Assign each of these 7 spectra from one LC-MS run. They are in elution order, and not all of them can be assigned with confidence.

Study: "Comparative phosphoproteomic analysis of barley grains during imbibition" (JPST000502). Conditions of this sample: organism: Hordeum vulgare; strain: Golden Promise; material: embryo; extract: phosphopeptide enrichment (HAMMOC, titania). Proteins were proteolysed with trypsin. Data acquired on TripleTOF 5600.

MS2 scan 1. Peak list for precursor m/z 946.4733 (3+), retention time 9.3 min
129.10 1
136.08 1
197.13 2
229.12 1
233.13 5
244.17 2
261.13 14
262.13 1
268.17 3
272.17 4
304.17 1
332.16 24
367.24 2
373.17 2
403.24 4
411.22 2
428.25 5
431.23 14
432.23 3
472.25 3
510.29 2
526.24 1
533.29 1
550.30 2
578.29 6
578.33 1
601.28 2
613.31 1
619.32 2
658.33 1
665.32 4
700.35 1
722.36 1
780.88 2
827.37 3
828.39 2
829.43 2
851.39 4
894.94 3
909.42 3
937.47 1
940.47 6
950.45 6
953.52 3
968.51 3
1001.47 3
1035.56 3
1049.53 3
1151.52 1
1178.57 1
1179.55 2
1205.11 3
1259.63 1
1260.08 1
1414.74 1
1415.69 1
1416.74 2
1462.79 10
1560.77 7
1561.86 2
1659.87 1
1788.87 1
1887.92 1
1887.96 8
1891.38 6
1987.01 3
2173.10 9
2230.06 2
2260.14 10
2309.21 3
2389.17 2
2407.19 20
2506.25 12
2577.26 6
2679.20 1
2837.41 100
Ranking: {"M(ox)LAVFSGEVVEVPAELVAAGSRT(ph)PSPK": "60%", "M(ox)LAVFSGEVVEVPAELVAAGS(ph)RTPSPK": "30%"}
The fragments leave the site open.
Marked peaks, taking the likeliest candidate:
  2837.41 precursor
  332.16 b3
  2407.19 y23
  431.23 b4
  261.13 b2
  2506.25 y24
  2260.14 y22
  1462.79 y15-98
  2173.10 y21
  1887.96 y18
  1560.77 y15
  950.45 b9
  940.47 precursor-18^3
  2577.26 y25
  578.29 b5
  233.13 a2
  428.25 y4
  403.24 a4
  665.32 b6
  851.39 b8
  1987.01 y19
  894.94 y17^2
  1205.11 b24-98^2
  953.52 y10-98
  1049.53 b10
  909.42 y8
  2309.21 y23-98
  780.88 y15^2
  1561.86 y16-98
  550.30 a5
  411.22 y4-17
  373.17 int. SGEV
  2389.17 y23-18
  197.13 b2-64
  510.29 int. PAELV
  304.17 a3
  1178.57 b11
  1659.87 y16
  229.12 int. EV
  722.36 b7
  1259.63 b12-18
  1788.87 y17

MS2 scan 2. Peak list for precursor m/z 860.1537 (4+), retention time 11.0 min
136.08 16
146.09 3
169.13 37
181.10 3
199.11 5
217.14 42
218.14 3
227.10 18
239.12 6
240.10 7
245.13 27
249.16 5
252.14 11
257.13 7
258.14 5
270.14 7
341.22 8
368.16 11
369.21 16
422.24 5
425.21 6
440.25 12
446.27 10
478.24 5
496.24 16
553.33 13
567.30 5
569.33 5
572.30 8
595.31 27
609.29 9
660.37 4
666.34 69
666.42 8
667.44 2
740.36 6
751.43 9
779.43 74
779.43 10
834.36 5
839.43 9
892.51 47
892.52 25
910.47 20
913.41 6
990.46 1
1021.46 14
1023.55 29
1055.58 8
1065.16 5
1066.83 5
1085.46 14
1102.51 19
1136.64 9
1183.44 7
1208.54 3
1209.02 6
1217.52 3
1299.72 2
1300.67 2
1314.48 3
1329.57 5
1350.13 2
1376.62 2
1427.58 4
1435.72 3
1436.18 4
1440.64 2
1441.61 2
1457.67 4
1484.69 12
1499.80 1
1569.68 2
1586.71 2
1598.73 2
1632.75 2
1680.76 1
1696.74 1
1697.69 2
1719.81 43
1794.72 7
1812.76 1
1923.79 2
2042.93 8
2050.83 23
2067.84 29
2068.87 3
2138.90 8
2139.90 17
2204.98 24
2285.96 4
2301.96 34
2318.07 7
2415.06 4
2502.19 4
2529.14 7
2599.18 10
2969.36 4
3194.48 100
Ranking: {"LMPEPTAVALLYAQQQQQLMHDNM(ox)GS(ph)GIEK": "90%"}
Marked peaks:
  217.14 a2
  2301.96 y19
  1023.55 b10
  2067.84 y17
  595.31 int. PEPTAV
  245.13 b2
  2050.83 y17-17
  910.47 b9
  1102.51 y19-98^2
  2139.90 y18 13C
  496.24 int. PEPTA
  136.08 imm. Y
  369.21 int. PTAV
  1085.46 y10-98
  440.25 int. PTAVA
  252.14 int. PTA-18
  446.27 y4
  2599.18 y22
  1136.64 b11
  839.43 b8
  572.30 y6-98
  2138.90 y18
  270.14 int. PTA
  1794.72 y15-17
  1183.44 y10
  740.36 b7
  258.14 y2-18
  1065.16 y28^3
  1329.57 y12-98
  1427.58 y12
  1457.67 y13-98
  2415.06 y20
  218.14 a2 13C
  1314.48 y11
  1299.72 b12
  1376.62 y24-17^2

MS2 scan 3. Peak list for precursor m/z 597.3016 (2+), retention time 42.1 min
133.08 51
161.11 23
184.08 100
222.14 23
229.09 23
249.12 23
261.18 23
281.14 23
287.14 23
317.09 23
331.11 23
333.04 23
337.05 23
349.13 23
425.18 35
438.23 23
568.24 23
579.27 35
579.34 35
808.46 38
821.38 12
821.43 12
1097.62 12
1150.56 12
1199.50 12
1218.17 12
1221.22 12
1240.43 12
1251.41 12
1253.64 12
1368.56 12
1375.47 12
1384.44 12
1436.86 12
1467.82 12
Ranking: none found

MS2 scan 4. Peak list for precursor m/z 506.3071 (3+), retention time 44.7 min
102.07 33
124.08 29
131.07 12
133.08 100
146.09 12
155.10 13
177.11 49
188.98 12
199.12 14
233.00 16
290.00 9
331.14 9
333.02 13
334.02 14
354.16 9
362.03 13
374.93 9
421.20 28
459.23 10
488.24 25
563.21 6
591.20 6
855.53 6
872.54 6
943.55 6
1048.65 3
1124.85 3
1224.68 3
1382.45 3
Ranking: no peptide assigned

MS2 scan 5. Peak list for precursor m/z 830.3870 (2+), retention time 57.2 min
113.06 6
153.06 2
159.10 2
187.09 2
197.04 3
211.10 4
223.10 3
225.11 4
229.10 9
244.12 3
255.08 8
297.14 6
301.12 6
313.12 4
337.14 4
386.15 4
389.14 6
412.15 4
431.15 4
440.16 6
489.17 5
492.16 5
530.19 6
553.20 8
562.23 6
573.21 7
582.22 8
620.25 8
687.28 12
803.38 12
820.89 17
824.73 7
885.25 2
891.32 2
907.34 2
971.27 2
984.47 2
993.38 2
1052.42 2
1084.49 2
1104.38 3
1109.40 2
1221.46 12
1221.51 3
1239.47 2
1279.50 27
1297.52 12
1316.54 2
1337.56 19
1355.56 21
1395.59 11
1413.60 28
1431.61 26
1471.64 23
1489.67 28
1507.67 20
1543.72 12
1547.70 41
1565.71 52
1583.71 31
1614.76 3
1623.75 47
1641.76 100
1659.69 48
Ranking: unknown

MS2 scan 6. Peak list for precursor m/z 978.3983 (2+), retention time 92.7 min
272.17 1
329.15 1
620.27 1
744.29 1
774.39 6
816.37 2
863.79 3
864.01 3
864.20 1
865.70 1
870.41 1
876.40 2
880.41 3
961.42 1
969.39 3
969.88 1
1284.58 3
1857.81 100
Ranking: unassigned

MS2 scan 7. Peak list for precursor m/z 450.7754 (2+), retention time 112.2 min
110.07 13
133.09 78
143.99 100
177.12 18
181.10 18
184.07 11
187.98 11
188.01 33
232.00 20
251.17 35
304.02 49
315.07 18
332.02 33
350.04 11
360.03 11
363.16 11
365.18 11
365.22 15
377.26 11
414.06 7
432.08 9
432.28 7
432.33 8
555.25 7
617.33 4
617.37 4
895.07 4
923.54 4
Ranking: unidentified